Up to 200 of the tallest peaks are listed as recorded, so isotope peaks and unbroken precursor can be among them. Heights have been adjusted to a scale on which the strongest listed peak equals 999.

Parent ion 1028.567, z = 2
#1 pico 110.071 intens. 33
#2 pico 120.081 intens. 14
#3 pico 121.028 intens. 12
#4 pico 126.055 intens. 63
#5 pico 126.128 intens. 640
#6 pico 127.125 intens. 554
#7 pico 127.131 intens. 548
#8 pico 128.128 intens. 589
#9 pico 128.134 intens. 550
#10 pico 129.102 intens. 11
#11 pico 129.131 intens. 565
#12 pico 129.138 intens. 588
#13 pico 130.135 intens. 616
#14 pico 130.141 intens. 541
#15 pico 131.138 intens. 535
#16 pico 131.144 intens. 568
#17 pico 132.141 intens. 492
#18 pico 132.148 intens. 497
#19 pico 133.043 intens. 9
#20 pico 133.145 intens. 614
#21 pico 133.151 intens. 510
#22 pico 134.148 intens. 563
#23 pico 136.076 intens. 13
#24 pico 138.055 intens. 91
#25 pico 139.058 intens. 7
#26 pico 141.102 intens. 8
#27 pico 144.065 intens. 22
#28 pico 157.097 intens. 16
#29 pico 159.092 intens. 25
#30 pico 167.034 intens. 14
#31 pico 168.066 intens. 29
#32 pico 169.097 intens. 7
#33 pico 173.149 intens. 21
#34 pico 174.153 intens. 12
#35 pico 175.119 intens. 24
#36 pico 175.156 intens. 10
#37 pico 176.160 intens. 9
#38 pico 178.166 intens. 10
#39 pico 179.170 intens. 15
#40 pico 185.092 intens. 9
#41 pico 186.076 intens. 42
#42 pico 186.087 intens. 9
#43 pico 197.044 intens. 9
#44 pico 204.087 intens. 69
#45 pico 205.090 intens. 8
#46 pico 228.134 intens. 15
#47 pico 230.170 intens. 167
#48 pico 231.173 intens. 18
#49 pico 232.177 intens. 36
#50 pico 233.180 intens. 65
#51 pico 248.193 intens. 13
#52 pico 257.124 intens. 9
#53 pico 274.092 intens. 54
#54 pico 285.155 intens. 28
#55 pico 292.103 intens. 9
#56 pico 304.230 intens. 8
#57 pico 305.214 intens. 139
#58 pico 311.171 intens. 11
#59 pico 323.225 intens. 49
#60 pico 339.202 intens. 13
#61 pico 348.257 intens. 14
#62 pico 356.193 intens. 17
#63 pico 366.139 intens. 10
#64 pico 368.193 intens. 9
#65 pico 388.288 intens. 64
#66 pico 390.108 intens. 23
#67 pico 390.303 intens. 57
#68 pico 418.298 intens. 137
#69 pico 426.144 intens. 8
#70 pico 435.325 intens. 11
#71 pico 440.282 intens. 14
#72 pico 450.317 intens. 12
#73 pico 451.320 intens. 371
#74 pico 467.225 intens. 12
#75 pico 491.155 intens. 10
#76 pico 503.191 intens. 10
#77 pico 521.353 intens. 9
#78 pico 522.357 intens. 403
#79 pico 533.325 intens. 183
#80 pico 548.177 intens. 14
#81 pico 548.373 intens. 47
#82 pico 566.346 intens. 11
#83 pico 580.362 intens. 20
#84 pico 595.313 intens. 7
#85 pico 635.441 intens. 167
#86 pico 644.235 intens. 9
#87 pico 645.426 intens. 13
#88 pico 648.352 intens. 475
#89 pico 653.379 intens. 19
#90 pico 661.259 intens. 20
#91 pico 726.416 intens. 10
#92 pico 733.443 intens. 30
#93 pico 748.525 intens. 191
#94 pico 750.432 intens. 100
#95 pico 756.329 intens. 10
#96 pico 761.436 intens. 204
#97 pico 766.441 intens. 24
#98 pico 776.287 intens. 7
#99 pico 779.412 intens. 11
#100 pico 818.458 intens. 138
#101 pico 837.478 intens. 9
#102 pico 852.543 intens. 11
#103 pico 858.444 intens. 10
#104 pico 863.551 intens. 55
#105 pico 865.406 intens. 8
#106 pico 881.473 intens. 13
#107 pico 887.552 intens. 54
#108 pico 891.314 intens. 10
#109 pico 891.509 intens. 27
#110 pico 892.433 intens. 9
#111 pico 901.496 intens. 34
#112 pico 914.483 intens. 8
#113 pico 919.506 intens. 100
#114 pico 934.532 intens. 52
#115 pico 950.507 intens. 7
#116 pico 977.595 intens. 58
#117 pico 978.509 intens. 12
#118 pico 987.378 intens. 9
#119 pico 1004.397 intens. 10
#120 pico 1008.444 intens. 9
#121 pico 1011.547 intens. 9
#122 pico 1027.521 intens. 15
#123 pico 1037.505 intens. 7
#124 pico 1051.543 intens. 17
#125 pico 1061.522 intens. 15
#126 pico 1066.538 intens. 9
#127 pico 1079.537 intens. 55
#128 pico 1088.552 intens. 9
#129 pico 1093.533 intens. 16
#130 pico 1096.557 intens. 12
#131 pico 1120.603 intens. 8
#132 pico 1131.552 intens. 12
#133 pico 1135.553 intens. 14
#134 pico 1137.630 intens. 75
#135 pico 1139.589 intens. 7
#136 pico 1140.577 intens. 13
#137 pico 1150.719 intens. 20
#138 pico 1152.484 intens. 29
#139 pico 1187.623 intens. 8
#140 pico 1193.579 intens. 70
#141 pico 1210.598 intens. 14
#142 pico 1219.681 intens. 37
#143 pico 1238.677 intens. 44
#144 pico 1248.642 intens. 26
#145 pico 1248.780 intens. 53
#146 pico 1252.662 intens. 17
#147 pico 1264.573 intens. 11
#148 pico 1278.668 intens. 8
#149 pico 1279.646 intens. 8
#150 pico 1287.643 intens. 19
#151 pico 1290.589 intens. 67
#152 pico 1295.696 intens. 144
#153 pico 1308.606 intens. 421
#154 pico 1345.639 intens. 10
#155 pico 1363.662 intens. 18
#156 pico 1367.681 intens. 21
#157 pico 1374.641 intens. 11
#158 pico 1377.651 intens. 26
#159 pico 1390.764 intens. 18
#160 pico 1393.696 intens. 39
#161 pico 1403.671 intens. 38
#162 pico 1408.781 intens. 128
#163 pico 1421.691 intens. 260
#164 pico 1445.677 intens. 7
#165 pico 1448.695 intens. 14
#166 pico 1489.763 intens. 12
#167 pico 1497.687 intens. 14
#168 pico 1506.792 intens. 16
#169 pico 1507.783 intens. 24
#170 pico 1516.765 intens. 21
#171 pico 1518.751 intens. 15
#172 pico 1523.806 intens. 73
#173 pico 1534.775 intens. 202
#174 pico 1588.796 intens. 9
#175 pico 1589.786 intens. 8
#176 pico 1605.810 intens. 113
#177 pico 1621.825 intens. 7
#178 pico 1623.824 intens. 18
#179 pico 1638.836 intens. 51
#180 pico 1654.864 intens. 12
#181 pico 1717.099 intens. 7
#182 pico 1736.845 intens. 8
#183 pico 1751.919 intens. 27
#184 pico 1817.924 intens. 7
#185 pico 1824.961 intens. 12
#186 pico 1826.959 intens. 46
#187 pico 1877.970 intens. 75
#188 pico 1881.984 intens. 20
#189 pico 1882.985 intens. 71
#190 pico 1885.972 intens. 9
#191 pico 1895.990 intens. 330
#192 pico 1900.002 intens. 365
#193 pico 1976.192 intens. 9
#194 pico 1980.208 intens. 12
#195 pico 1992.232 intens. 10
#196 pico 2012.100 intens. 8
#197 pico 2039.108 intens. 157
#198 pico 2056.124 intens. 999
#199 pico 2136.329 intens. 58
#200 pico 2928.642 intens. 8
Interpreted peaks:
| m/z | ion |
|---|---|
| 451.320 | y1 |
| 522.357 | y2 |
| 635.441 | y3 |
| 748.525 | y4 |
| 863.551 | y5 |
| 977.595 | y6 |
| 1137.630 | y7 |
| 1238.677 | y8 |
| 1295.696 | y9 |
| 1408.781 | y10 |
| 1523.806 | y11 |
| 1638.836 | y12 |
| 418.298 | b1 |
| 533.325 | b2 |
| 648.352 | b3 |
| 761.436 | b4 |
| 818.458 | b5 |
| 919.506 | b6 |
| 1079.537 | b7 |
| 1193.579 | b8 |
| 1308.606 | b9 |
| 1421.691 | b10 |
| 1534.775 | b11 |
| 1605.810 | b12 |
| 1120.603 | y7-NH3 |
| 1278.668 | y9-NH3 |
| 1390.764 | y10-H2O |
| 1506.792 | y11-NH3 |
| 901.496 | b6-H2O |
| 1061.522 | b7-H2O |
| 1290.589 | b9-H2O |
| 1403.671 | b10-H2O |
| 1516.765 | b11-H2O |
| 1588.796 | b12-NH3 |
| 390.303 | a1 |
| 733.443 | a4 |
| 891.509 | a6 |
| 1051.543 | a7 |
| 1393.696 | a10 |
| 2056.124 | p |
| 390.108 | int(C[Carbamidomethyl]ND) |
| 491.155 | int(TC[Carbamidomethyl]ND) |
| 503.191 | int(C[Carbamidomethyl]NDL) |
| 133.043 | imm. C(cam) |
| 305.214 | cleaved tag |
| 126.128 | reporter |
| 127.125 | reporter |
| 127.131 | reporter |
| 128.128 | reporter |
| 128.134 | reporter |
| 129.131 | reporter |
| 129.138 | reporter |
| 130.135 | reporter |
| 130.141 | reporter |
| 131.138 | reporter |
| 131.144 | reporter |
| 132.141 | reporter |
| 132.148 | reporter |
| 133.145 | reporter |
| 133.151 | reporter |
| 134.148 | reporter |
| 1507.783 | y11-NH3 isotope |
| 1589.786 | b12-NH3 isotope |
Top hit: [TMTpro]-LDDLGTC[Carbamidomethyl]NDLIAK[TMTpro]
Certainty: 99%
Explained intensity: 80%
Cleavages seen: 12 of 12
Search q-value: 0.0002
Source protein: Oxysterol-binding protein (Osbp2, D3ZHG4)
Species: Rattus norvegicus

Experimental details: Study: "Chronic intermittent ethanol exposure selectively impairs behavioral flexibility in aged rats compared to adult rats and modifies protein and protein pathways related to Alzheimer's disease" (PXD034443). The sample was prepared from Rattus norvegicus. Sample conditions: material: hippocampus; time: young adult (8 weeks old at start); tmt mix: ethanol gavage and water gavage rats; fraction: 23. Digestion of the proteins employed trypsin. What were the spectra measured on? Q Exactive HF.